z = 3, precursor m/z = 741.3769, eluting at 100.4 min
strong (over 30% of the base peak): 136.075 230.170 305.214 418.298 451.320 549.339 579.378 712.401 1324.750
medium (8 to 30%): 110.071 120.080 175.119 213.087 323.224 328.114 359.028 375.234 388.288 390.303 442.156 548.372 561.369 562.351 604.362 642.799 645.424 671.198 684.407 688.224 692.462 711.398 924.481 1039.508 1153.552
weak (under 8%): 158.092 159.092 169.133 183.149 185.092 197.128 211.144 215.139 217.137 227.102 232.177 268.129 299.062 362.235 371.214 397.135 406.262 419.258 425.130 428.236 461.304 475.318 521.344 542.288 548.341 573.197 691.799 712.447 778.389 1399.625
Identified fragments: 451.32 is y1 +K[+304.2071], 579.38 is y2 +Q, 692.46 is y3 +L, 418.30 is b1 +[+304.2071]-L, 549.34 is b2 +M, 712.40 is b3 +Y, 924.48 is b5 +PD, 1039.51 is b6 +D, 1153.55 is b7 +N, 1399.63 is b9 +MD, 561.37 is y2-H2O, 562.35 is y2-NH3, 390.30 is a1, 521.34 is a2, 684.41 is a3, 185.09 is PD-CO internal, 213.09 is PD internal, 328.11 is PDD internal, 442.16 is PDDN internal, 573.20 is PDDNM internal, 688.22 is PDDNMD internal, 136.08 is Y immonium, 305.21 is whole tag
Sequences that fit:
- [+304.2071]-LMYPDDNMDMLQK[+304.2071] | 0.99
Mods: a TMTpro tag on the N-terminus and a TMTpro tag on K13
Calculated mass: 2221.1078 Da
Mass error: +0.5 ppm
Cleavages seen: 10 of 12
Source protein: Ankyrin repeat and LEM domain-containing protein 2 (Ankle2, Q6P1H6)
Residues: 390-402
Protein's organism: Mus musculus
Precursor neutral mass: 2221.109 Da

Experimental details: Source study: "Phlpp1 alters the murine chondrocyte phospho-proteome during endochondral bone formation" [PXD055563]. Sample from Mus musculus. Sample conditions: material: chondrocytes; extract: total protein (unenriched); fraction: 05. The proteins had been digested by trypsin. Spectrometer: Orbitrap Fusion Lumos.